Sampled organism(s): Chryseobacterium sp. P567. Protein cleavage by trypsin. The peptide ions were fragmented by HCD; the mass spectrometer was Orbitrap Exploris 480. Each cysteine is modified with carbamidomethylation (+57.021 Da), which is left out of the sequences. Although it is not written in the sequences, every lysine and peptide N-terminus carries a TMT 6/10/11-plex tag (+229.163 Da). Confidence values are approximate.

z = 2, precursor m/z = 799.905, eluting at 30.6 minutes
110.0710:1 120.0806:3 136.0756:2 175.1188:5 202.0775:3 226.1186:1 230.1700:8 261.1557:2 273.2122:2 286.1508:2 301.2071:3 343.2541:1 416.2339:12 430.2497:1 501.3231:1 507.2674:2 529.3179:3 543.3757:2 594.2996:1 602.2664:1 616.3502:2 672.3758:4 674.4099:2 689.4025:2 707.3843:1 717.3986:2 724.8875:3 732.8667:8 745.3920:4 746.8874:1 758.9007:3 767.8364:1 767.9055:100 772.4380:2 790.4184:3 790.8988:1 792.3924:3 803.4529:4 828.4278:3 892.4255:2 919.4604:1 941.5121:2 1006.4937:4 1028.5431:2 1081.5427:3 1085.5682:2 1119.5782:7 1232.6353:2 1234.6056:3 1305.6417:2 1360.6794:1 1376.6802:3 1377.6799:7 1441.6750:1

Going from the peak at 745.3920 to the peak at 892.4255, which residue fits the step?
Subtraction gives 147.0335, which matches the residue mass of methionine (M) with oxidation (147.0354).

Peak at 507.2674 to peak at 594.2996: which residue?
Here the gap is 87.0322, a match for serine (S) with its residue mass of 87.0320.

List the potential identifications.
ADISEM[+15.9949]LSGFQR
Probability correct: 99%

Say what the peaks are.
ion	m/z
precursor-CH4SO²⁺	767.9055
b2	416.2339
tag ion	230.1700
y10-CH4SO	1119.5782
y1	175.1188
b5	745.3920
y9-CH4SO	1006.4937
b1	301.2071
y11-CH4SO	1234.6056
imm F	120.0806
b6-CH4SO	828.4278
y7-CH4SO	790.4184
b3	529.3179
a5	717.3986
b4	616.3502
a1	273.2122
y2-NH3	286.1508
b7-CH4SO	941.5121
b9-CH4SO	1085.5682
b6	892.4255
y4	507.2674
b8-CH4SO	1028.5431
b10-CH4SO	1232.6353
precursor-H2O²⁺	790.8988
y6	707.3843
y5	594.2996
a3	501.3231
y8-CH4SO	919.4604

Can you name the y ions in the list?
y1, y4, y5 and y6.

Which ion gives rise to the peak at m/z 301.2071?
The annotation at m/z 301.2071 is b1, which stands for the first residue (A), charge 1+.

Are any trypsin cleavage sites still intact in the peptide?
No.

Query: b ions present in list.
b1, b2, b3, b4, b5 and b6.